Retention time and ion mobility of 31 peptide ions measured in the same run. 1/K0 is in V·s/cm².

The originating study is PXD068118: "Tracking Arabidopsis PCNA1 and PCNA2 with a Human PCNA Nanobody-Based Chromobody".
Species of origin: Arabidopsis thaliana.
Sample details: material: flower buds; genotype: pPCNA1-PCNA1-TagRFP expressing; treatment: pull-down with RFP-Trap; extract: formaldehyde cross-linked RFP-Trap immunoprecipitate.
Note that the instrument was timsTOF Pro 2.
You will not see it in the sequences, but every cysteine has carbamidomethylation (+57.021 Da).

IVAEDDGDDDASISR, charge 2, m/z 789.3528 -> 1/K0 0.993, RT 16.1 min
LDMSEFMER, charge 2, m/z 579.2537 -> 1/K0 0.870, RT 50.2 min
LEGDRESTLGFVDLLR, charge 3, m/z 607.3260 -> 1/K0 0.852, RT 67.4 min
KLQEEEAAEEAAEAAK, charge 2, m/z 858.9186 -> 1/K0 1.075, RT 22.6 min
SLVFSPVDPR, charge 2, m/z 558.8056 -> 1/K0 0.904, RT 45.9 min
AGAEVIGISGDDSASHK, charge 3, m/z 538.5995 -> 1/K0 0.785, RT 21.6 min
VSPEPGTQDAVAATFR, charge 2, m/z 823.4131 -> 1/K0 1.027, RT 34.7 min
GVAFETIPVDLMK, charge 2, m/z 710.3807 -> 1/K0 0.972, RT 69.6 min
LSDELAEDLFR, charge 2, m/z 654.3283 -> 1/K0 0.932, RT 63.5 min
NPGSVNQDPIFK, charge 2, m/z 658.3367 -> 1/K0 0.927, RT 29.7 min
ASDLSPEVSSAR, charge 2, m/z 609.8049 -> 1/K0 0.901, RT 17.0 min
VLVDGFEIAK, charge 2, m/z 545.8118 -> 1/K0 0.869, RT 50.4 min
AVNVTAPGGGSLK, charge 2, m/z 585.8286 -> 1/K0 0.878, RT 22.4 min
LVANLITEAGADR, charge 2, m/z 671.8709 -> 1/K0 0.950, RT 44.5 min
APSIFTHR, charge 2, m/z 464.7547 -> 1/K0 0.781, RT 21.0 min
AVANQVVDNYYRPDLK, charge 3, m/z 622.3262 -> 1/K0 0.862, RT 35.6 min
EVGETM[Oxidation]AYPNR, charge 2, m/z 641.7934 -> 1/K0 0.901, RT 13.3 min
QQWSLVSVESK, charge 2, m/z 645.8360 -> 1/K0 0.928, RT 42.9 min
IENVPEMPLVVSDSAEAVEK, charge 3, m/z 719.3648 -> 1/K0 0.880, RT 63.5 min
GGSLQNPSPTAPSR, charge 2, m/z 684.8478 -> 1/K0 0.941, RT 14.5 min
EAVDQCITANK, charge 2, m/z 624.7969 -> 1/K0 0.900, RT 15.1 min
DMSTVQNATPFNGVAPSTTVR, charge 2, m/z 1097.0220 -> 1/K0 1.199, RT 48.6 min
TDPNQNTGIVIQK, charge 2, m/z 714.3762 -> 1/K0 0.953, RT 20.8 min
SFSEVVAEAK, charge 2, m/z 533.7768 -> 1/K0 0.832, RT 27.1 min
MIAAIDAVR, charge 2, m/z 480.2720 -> 1/K0 0.814, RT 35.9 min
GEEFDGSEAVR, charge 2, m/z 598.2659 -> 1/K0 0.870, RT 17.1 min
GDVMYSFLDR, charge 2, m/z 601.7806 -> 1/K0 0.885, RT 54.1 min
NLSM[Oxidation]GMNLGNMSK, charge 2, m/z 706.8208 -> 1/K0 0.967, RT 33.0 min
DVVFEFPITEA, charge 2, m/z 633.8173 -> 1/K0 0.906, RT 75.9 min
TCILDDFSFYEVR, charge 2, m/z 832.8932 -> 1/K0 1.066, RT 71.5 min
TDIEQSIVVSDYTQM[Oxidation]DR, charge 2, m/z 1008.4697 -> 1/K0 1.147, RT 43.2 min